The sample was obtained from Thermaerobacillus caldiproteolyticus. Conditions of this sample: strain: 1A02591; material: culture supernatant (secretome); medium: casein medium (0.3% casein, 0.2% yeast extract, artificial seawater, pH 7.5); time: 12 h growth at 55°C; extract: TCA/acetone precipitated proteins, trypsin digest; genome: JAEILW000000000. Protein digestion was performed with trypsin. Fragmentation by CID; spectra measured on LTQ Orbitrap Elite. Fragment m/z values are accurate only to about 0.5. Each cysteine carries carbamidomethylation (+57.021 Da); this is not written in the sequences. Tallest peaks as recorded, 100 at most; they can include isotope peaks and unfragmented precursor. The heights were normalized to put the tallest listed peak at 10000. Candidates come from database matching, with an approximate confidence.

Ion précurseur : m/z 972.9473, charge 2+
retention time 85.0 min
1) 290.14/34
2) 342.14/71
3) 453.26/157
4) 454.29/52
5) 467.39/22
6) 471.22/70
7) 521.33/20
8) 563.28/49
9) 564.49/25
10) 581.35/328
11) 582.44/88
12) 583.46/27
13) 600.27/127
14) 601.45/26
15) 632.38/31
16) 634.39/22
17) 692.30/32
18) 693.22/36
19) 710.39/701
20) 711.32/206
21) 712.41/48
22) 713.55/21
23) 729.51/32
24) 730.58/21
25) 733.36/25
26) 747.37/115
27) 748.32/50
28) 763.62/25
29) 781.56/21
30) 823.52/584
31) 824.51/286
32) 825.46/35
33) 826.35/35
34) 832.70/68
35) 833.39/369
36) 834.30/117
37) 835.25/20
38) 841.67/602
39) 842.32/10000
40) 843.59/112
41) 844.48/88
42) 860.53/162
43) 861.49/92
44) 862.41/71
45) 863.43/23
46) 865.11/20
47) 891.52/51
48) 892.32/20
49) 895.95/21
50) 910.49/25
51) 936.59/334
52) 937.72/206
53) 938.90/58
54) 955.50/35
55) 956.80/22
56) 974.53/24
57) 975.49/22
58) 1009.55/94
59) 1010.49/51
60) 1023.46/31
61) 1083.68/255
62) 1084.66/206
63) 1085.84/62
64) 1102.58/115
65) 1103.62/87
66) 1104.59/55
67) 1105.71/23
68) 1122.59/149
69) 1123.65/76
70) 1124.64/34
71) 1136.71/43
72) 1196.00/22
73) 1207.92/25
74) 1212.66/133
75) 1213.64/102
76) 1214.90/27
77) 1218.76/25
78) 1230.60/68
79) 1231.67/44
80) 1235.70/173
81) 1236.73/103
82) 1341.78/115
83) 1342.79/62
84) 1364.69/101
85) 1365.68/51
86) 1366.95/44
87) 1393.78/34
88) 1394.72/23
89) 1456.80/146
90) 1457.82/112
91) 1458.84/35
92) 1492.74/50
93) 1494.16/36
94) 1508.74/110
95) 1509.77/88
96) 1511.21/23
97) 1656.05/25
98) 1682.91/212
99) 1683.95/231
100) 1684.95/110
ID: YVPEDEEFLLEQYDR
Certainty: 0.99
Also possible: n/a
Modified residues: none; Precursor mass error: +0.6 ppm; Bond coverage: 6 of 14; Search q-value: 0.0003; Organism: Thermaerobacillus caldiproteolyticus
Identified fragments:
581.35,y4
582.44,y4 M+1
710.39,y5
711.32,y5 M+1
823.52,y6
824.51,y6 M+1
842.32,y13 2+
936.59,y7
937.72,y7 M+1
1083.68,y8
1084.66,y8 M+1
1682.91,y13
1683.95,y13 M+1